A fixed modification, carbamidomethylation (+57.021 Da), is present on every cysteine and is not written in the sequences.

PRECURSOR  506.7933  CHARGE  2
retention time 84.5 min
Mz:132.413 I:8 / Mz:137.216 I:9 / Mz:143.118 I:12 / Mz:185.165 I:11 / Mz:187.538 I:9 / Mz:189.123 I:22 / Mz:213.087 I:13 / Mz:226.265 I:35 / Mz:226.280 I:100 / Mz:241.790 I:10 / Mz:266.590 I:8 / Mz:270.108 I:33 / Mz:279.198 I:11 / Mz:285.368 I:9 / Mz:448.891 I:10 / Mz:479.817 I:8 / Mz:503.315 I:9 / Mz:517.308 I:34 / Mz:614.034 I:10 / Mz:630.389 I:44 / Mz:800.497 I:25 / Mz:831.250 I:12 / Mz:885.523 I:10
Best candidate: DPGLLTALGR
Assignment confidence: highly likely
Other contenders: none in contention
Modifications: none; Chemical formula: C44H77N13O14; Monoisotopic mass: 1011.5713 Da; Matched intensity: 33%; Cleavages seen: 4 of 9; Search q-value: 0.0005; Organism: Chlamydomonas reinhardtii; Neutral mass: 1011.572 Da; Stretches of unproven order: D1-P2, T6-R10
Assigned peaks:
Mz:132.413 I:8 ann:n/a / Mz:137.216 I:9 ann:n/a / Mz:143.118 I:12 ann:n/a / Mz:185.165 I:11 ann:n/a / Mz:187.538 I:9 ann:n/a / Mz:189.123 I:22 ann:n/a / Mz:213.087 I:13 ann:b2 / Mz:226.265 I:35 ann:n/a / Mz:226.280 I:100 ann:n/a / Mz:241.790 I:10 ann:n/a / Mz:266.590 I:8 ann:n/a / Mz:270.108 I:33 ann:b3 / Mz:279.198 I:11 ann:n/a / Mz:285.368 I:9 ann:n/a / Mz:448.891 I:10 ann:n/a / Mz:479.817 I:8 ann:n/a / Mz:503.315 I:9 ann:n/a / Mz:517.308 I:34 ann:y5 / Mz:614.034 I:10 ann:n/a / Mz:630.389 I:44 ann:y6 / Mz:800.497 I:25 ann:y8 / Mz:831.250 I:12 ann:n/a / Mz:885.523 I:10 ann:n/a

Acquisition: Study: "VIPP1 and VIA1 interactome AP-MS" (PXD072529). The study covers Synechocystis sp. PCC 6803 and Chlamydomonas reinhardtii. Conditions of this sample: extract: co-immunoprecipitation eluate, in-gel trypsin digest. Digestion was done with trypsin. Note that fragmentation was by HCD.